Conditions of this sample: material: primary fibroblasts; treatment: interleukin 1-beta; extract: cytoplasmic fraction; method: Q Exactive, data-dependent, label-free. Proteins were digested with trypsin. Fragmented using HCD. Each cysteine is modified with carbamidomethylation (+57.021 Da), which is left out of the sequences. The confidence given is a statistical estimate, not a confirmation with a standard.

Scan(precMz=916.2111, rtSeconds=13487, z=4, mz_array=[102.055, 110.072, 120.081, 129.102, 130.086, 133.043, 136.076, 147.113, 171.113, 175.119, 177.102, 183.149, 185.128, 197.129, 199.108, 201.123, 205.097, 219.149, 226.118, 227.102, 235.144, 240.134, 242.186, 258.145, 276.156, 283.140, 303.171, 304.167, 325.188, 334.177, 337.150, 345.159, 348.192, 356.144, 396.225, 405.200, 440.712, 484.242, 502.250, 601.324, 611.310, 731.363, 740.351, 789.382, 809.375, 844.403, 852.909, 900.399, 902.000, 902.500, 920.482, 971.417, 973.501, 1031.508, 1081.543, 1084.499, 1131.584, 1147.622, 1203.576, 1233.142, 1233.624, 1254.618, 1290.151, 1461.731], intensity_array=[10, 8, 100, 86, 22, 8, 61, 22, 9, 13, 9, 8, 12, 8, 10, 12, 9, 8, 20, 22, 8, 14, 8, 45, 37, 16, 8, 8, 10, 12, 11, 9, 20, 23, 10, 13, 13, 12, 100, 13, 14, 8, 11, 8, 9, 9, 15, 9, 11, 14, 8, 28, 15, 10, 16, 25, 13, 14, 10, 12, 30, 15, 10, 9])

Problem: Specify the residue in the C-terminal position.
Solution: Lysine, K.

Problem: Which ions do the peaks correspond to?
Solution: 147.113 is y1 +K, 276.156 is y2 +E, 405.200 is y3 +E, 502.250 is y4 +P, 601.324 is y5 +V, 844.403 is y7 +NE, 334.177 is y8^3+ +R, 1461.731 is y12, 731.363 is y12^2+, 852.909 is y14^2+ +QD, 973.501 is y16^2+ +LK, 1081.543 is y18^2+ +TD, 1233.142 is y21^2+ +GFV, 611.310 is b6, 740.351 is b7 +E, 900.399 is b8 +C, 971.417 is b9 +A, 1084.499 is b10 +L, 1254.618 is b12 +LG, 129.102 is y1-H2O, 130.086 is y1-NH3, 258.145 is y2-H2O, 484.242 is y4-H2O, 240.134 is a3, 171.113 is internal-LG, 177.102 is internal-GF-CO, 185.128 is internal-AL, 197.129 is internal-VP, 199.108 is internal-PE-CO, 201.123 is internal-VT, 205.097 is internal-GF, 227.102 is internal-PE, 242.186 is internal-LK, 304.167 is internal-GFV, 345.159 is internal-CAL, 348.192 is internal-FVT, 356.144 is internal-PEE, 102.055 is E immonium, 120.081 is F immonium, 133.043 is C(cam) immonium, 136.076 is Y immonium

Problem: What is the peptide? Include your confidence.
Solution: (-17.03)-QVGNKTECALLGFVTDLKQDYQAVRNEVPEEK, 99%

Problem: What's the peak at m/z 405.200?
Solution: mz=405.200; ion=y3; description=the last 3 residues (EEK), charge 1+

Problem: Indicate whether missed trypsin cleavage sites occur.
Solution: The chain stayed uncut after K5, K18 and R25, which makes 3.

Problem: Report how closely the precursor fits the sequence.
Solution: Calculated m/z 916.2096 implies an error of +1.6 ppm.